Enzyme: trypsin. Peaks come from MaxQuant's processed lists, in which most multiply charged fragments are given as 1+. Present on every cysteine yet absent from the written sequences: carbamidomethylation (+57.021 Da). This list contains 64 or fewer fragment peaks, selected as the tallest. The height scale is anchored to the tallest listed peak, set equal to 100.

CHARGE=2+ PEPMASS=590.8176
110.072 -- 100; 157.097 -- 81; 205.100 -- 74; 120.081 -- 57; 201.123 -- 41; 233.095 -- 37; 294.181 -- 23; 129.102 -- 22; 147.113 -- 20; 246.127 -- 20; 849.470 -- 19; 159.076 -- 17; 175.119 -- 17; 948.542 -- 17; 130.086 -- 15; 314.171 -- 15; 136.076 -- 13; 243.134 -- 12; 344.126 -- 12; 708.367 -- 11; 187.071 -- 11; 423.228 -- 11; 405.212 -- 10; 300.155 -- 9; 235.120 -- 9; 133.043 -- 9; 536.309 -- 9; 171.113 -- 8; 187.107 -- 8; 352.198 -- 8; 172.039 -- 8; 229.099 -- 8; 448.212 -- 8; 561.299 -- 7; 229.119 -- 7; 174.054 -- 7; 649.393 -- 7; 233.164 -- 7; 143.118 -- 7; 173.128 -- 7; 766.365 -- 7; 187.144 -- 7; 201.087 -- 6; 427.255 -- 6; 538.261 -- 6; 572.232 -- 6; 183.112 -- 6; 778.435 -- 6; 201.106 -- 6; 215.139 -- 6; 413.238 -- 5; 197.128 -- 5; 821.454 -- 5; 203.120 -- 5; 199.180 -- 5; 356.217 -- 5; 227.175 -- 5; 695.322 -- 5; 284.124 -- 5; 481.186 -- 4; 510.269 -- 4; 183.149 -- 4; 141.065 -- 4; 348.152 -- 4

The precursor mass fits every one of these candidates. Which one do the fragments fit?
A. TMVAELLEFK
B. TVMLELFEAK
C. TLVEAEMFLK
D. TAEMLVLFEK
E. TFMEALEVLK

Choice A, TMVAELLEFK. The counts of b and y ions that match are 9 for A, 3 for B, 2 for C, 3 for D and 1 for E.

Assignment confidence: very strong, 99%
Identified fragments:
147.113 → y1+
294.181 → y2+
423.228 → y3+
536.309 → y4+
649.393 → y5+
778.435 → y6+
849.470 → y7+
948.542 → y8+
233.095 → b2+
129.102 → y1-H2O+
130.086 → y1-NH3+
405.212 → y3-H2O+
205.100 → a2+
300.155 → internal-VAE
314.171 → internal-AEL
356.217 → internal-ELL
413.238 → internal-VAEL
427.255 → internal-AELL
120.081 → immonium F